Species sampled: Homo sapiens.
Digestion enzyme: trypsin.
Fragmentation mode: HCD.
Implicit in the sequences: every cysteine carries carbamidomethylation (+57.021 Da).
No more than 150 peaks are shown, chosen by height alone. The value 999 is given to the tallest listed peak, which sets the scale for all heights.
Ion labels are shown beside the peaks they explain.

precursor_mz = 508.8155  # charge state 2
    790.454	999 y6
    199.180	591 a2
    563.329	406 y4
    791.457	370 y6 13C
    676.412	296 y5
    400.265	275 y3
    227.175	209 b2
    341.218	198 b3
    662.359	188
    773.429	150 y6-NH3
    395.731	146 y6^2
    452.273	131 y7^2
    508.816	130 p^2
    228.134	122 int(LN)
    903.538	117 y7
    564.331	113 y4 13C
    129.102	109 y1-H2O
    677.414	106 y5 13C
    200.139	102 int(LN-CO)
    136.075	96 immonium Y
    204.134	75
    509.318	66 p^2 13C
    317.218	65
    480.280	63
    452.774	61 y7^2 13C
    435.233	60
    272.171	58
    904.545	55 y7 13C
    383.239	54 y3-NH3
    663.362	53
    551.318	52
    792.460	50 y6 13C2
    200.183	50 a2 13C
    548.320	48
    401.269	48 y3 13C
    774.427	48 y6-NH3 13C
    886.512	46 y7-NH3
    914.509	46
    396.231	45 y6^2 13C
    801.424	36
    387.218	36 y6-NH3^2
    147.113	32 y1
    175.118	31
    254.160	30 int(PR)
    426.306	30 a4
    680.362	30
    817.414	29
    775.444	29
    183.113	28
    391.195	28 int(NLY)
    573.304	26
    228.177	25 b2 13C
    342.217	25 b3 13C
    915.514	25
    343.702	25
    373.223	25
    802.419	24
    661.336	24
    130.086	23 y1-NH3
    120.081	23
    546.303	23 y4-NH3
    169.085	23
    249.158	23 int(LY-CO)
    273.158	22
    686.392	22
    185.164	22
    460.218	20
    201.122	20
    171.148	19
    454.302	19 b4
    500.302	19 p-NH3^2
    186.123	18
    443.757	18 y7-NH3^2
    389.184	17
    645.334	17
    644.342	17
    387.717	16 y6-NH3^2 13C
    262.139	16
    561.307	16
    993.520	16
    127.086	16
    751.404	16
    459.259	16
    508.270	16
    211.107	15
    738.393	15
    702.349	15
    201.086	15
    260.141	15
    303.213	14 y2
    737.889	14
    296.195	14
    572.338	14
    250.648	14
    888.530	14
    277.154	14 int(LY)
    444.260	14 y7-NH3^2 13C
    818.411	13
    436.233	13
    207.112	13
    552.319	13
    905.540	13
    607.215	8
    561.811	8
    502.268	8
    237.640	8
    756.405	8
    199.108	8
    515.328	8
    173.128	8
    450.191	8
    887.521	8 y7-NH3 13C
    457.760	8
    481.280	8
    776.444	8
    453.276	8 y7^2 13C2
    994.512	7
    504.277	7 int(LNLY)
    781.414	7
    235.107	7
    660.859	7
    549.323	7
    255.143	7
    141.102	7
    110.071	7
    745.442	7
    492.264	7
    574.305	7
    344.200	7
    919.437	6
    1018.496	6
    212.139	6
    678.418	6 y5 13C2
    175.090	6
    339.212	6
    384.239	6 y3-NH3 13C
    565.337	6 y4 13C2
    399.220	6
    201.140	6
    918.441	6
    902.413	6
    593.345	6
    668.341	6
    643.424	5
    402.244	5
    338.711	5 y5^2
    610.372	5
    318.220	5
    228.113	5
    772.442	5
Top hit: LLNLYPRK, very high, 99%
Modified residues: none; Theoretical neutral mass: 1015.6179 Da; Error: -1.4 ppm; Share of listed intensity explained: 75%; Bonds covered: 7 of 7; Residues the ladder does not order: none